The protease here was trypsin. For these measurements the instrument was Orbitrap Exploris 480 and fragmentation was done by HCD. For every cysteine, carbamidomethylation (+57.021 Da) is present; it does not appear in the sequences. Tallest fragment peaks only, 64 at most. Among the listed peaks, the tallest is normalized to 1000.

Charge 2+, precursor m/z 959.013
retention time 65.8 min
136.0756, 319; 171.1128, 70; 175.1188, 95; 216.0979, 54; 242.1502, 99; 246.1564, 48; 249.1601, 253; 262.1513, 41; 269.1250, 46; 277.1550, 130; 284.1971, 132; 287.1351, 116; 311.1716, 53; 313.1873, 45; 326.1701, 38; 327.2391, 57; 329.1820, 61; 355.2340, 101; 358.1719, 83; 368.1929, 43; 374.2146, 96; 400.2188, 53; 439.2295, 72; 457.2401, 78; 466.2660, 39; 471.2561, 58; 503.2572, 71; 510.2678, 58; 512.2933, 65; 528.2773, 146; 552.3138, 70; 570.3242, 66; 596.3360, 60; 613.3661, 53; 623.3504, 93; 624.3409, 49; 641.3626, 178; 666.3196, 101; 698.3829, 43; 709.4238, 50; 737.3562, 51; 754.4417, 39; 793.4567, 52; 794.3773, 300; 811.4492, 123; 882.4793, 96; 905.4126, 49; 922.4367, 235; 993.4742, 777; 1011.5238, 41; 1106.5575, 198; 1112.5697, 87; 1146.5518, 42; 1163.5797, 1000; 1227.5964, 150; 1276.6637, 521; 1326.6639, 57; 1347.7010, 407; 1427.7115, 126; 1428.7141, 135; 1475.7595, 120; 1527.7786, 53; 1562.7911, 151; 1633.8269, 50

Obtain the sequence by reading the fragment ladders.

The precursor appears at m/z 959.013 with charge 2+; its neutral mass is 1916.011 Da.

y series, read from the C-terminus, beginning at water plus a proton (19.018):
y1 175.1188: +156.1010 = R
y2 246.1564: +71.0376 = A
y3 374.2146: +128.0582 = Q
y4 503.2572: +129.0426 = E
y5 666.3196: +163.0624 = Y
y6 737.3562: +71.0366 = A
y7 794.3773: +57.0211 = G
y8 922.4367: +128.0594 = Q
y9 993.4742: +71.0375 = A
y10 1106.5575: +113.0833 = L/I
y11 1163.5797: +57.0222 = G
y12 1276.6637: +113.0840 = L/I
y13 1347.7010: +71.0373 = A
y14 1475.7595: +128.0585 = Q
y15 1562.7911: +87.0316 = S
y16 1633.8269: +71.0358 = A
The gap from the last y ion to the whole peptide (MH+) is 283.19, which corresponds to a gap that this step does not resolve

b series from the N-terminal end, starting value H+ (1.007):
b2 171.1128: +170.1055 = a gap that fits A + V, or G + L/I (order open)
b3 284.1971: +113.0843 = L/I
b4 355.2340: +71.0369 = A
b6 570.3242: +215.0902 = a gap that fits N + T, or Q + S (order open)
b7 641.3626: +71.0384 = A
b8 754.4417: +113.0791 = L/I

The steps fix <gap 170.1055>LASQALGLAQGAYEQAR, where a mass stands for residues that they leave open. I and L are not distinguished.

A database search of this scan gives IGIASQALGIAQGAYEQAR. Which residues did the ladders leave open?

Gap 170.1055 -> IG (170.106)
Its calculated mass is 1916.012 Da, and the precursor gives 1916.011.

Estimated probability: 99%
Peak labels: y11 1163.5797, y9 993.4742, y12 1276.6637, y13 1347.7010, imm. Y 136.0756, y7 794.3773, y8 922.4367, y10 1106.5575, b7 641.3626, y15 1562.7911, b3 284.1971, y14 1475.7595, int(ASQ) 287.1351, b4 355.2340, y5 666.3196, int(GIA) 242.1502, y3 374.2146, y1 175.1188, b7-H2O 623.3504, int(ASQA) 358.1719, y4 503.2572, b2 171.1128, b6-H2O 552.3138, b6 570.3242, int(GIAS) 329.1820, a4 327.2391, int(SQ) 216.0979, a7 613.3661, int(IASQ) 400.2188, b9-H2O 793.4567, y6 737.3562, y16 1633.8269, b7-NH3 624.3409, y8-NH3 905.4126, y2 246.1564, int(ASQ-H2O) 269.1250, int(QAL) 313.1873, y11-NH3 1146.5518, b8 754.4417
Probably mixed in: YLETLGDNYDYVTVDTEAGLEHISR (3+, m/z 958.45): y2 262.1513, b2 277.1550, y4 512.2933, y8 882.4793, y9 1011.5238, y10 1112.5697, y11 1227.5964, y12 1326.6639, y13 1427.7115